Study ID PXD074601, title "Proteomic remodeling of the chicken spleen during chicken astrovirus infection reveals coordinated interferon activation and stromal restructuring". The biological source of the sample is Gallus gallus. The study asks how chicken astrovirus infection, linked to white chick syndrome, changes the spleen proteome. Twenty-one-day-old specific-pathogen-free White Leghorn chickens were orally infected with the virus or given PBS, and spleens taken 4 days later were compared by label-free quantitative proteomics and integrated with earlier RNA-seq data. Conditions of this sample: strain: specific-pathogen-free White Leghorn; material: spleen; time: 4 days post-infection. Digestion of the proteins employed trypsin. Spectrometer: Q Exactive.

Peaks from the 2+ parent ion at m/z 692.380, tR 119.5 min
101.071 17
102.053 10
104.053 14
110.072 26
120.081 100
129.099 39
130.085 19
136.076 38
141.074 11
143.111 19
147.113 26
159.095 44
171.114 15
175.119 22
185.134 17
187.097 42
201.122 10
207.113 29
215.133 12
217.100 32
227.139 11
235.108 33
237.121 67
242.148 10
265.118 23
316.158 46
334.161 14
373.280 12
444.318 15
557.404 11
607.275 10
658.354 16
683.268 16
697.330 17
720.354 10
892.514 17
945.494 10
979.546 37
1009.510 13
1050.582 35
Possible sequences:
1. FSVASGYDIALIK (firm)
Modified residues: none
Theoretical neutral mass: 1382.7446 Da
Intensity explained: 44%
Bonds covered: 8 of 12
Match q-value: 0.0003
Source protein: pancreatic elastase II (CELA2A, A0A3Q2U6P1)
Protein positions: 168-180
Protein's organism: Gallus gallus
Residues whose order the peaks leave open: F1-S2, G6-D8
Fragment matches: 147.113 = y1 | 373.280 = y3 | 444.318 = y4 | 557.404 = y5 | 892.514 = y8 | 979.546 = y9 | 1050.582 = y10 | 235.108 = b2 | 130.085 = y1-NH3 | 217.100 = b2-H2O | 207.113 = a2 | 171.114 = int(VA) | 120.081 = immonium F | 136.076 = immonium Y